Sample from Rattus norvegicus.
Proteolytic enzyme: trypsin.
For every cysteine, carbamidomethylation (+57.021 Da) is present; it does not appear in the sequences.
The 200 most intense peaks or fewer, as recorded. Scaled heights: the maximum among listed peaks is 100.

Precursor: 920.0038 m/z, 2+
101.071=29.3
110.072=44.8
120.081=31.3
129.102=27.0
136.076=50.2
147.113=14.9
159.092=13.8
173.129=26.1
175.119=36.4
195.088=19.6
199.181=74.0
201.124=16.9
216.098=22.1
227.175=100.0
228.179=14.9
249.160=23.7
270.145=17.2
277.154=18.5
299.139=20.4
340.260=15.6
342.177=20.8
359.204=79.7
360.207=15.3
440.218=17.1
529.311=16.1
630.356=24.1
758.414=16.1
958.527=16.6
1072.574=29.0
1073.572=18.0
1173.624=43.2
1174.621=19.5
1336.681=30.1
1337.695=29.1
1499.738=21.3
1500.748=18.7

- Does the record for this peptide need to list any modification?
  No.

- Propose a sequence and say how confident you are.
  LLIYYTNSLQTGIPSR
Reliability: firm

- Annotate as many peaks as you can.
  imm Q (101.071), imm Y (136.076), internal-SL-CO (173.129), y1 (175.119), a2 (199.181), internal-SL (201.124), internal-TN (216.098), b2 (227.175), b2 iso1 (228.179), internal-IY-CO (249.160), internal-IY (277.154), b3 (340.260), y3-NH3 (342.177), y3 (359.204), y3 iso1 (360.207), internal-IYY (440.218), y5 (529.311), y6 (630.356), y7 (758.414), y9 (958.527), y10 (1072.574), y10 iso1 (1073.572), y11 (1173.624), y11 iso1 (1174.621), y12 (1336.681), y12 iso1 (1337.695), y13 (1499.738), y13 iso1 (1500.748)

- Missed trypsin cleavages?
  No, none.

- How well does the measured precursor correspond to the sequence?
  Taking 920.0042 as the calculated m/z, the error equals -0.4 ppm.

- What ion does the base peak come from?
  The ion b2 gives the peak at m/z 227.175; it corresponds to the first 2 residues (LL), charge 1+.